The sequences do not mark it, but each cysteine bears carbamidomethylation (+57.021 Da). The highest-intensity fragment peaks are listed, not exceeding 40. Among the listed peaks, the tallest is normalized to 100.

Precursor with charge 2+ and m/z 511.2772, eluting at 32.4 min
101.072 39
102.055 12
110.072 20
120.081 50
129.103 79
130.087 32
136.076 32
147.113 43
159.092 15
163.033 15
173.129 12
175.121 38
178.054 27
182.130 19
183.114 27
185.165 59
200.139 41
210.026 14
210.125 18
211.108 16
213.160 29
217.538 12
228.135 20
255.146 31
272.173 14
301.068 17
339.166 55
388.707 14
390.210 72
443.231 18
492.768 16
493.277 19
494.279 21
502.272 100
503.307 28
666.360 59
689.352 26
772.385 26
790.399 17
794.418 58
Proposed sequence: QVQYIGTGR (confidence 65%) or QVQYLGTGR (confidence 35%)
The I/L forms fit the peaks equally well.
Marked peaks, assuming the first:
502.272  precursor-H2O++
390.210  y4
666.360  y6
794.418  y7
339.166  b3-NH3
200.139  a2
101.072  a1
175.121  y1
136.076  immonium Y
228.135  b2
210.125  b2-H2O
211.108  b2-NH3
388.707  y7-H2O++

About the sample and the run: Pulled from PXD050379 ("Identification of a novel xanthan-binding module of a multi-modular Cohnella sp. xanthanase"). Taxon: Cohnella sp. Culture supernatants in LDS buffer, short NuPAGE run, in-gel trypsin digestion; nanoLC C18 110 min gradient on Q Exactive HF-X, positive DDA HCD; MaxQuant LFQ. Protease: trypsin. MS2 fragmentation method: HCD.